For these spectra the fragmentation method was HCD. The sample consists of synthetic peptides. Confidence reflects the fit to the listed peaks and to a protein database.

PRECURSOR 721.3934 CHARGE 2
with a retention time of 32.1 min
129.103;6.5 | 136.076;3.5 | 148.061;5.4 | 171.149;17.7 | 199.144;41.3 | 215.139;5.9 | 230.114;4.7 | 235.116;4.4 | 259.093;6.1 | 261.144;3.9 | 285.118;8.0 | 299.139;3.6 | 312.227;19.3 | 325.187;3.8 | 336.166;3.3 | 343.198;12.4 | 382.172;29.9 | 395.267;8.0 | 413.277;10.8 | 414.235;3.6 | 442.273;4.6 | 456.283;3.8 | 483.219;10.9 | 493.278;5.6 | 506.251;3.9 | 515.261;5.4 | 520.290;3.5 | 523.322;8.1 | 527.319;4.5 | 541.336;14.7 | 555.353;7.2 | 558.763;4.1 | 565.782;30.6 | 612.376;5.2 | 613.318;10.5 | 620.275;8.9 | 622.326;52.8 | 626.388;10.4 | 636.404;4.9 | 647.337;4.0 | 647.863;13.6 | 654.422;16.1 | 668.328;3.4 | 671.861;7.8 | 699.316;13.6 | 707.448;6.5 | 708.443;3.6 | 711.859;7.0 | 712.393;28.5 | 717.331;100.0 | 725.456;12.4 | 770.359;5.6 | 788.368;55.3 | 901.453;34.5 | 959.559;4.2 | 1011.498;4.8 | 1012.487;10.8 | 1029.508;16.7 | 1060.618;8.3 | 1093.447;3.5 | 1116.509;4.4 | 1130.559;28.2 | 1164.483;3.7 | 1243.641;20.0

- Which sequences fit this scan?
  VVLTQLAPHTPHE
Estimated probability: 99%

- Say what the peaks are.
  148.061 = y1+, 285.118 = y2+, 382.172 = y3+, 483.219 = y4+, 620.275 = y5+, 717.331 = y6+, 788.368 = y7+, 901.453 = y8+, 1029.508 = y9+, 515.261 = y9++, 1130.559 = y10+, 565.782 = y10++, 1243.641 = y11+, 622.326 = y11++, 671.861 = y12++, 199.144 = b2+, 312.227 = b3+, 413.277 = b4+, 541.336 = b5+, 654.422 = b6+, 725.456 = b7+, 959.559 = b9+, 1060.618 = b10+, 647.863 = b12++, 699.316 = y6-H2O+, 770.359 = y7-H2O+, 1011.498 = y9-H2O+, 1012.487 = y9-NH3+, 506.251 = y9-H2O++, 613.318 = y11-H2O++, 395.267 = b4-H2O+, 523.322 = b5-H2O+, 636.404 = b6-H2O+, 707.448 = b7-H2O+, 171.149 = a2+, 712.393 = p-H2O++, 215.139 = LT internal, 230.114 = TQ internal, 325.187 = LTQ-H2O internal, 336.166 = PHT internal, 343.198 = LTQ internal, 414.235 = TQLA internal, 456.283 = LTQL internal

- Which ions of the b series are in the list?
  b2, b3, b4, b5, b6, b7, b9, b10 and b12.

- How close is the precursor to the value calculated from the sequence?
  Since the calculated m/z is 721.3935, the error works out to -0.2 ppm.

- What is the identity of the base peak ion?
  m/z 717.331 = y6+; the last 6 residues (PHTPHE), charge 1+.